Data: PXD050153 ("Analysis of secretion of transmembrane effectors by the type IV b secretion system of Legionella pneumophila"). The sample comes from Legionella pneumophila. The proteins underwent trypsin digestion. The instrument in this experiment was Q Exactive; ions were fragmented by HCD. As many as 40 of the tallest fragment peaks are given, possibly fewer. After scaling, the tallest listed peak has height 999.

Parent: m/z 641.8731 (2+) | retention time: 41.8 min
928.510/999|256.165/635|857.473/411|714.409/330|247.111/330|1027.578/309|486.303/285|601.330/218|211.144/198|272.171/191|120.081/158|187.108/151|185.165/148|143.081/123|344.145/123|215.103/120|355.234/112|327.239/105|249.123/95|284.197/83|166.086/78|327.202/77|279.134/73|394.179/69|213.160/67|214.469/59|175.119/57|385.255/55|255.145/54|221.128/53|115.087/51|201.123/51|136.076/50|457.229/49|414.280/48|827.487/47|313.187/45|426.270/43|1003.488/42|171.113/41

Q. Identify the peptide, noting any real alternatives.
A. AALVAE[Methyl]LDTLPR
Estimated probability: 0.90
Not ruled out: none found

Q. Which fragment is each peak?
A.
y8: 928.510
b3: 256.165
y7: 857.473
y6: 714.409
y9: 1027.578
y4: 486.303
y5: 601.330
int. LP: 211.144
y2: 272.171
int. AE[Methyl]-CO: 187.108
int. LV-CO: 185.165
b2: 143.081
int. AE[Methyl]: 215.103
b4: 355.234
a4: 327.239
int. ALV: 284.197
int. LV: 213.160
y1: 175.119
y3: 385.255
y2-NH3: 255.145
a2: 115.087
b5: 426.270
int. VA: 171.113